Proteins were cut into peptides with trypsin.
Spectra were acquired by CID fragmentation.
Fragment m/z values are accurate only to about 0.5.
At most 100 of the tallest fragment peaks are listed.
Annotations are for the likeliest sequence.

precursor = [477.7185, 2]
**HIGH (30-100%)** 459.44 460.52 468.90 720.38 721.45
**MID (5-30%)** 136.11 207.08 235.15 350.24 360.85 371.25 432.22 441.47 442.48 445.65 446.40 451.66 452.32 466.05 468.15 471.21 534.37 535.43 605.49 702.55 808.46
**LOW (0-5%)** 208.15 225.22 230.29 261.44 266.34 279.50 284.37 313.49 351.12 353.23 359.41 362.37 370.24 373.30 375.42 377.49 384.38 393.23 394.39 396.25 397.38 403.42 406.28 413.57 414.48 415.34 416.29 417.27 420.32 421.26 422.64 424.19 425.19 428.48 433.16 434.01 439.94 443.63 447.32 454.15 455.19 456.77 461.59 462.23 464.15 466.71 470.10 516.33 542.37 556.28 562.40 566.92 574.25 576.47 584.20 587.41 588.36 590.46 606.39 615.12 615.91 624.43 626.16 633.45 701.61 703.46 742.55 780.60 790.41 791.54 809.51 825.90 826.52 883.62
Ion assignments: 371.25 y3; 534.37 y4; 605.49 y5; 720.38 y6; 360.85 y6 2+; 442.48 y7 2+; 235.15 b2; 350.24 b3; 421.26 b4; 808.46 b7; 516.33 y4-H2O; 588.36 y5-NH3; 790.41 b7-H2O; 207.08 a2; 468.90 precursor-H2O 2+; 136.11 imm Y; 351.12 b3 13C; 535.43 y4 13C; 606.39 y5 13C; 721.45 y6 13C; 809.51 b7 13C
Leading candidate: AYDAYSHK (99%)
Formula: C43H59N11O14
Matched intensity: 55%
Backbone bonds with an ion: 6 of 7
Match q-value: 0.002
Protein match: Cellobiose phosphorylase (SAMN02745229_03501, A0A1M6DC32)
Taxon: Butyrivibrio fibrisolvens
Neutral mass: 953.422 Da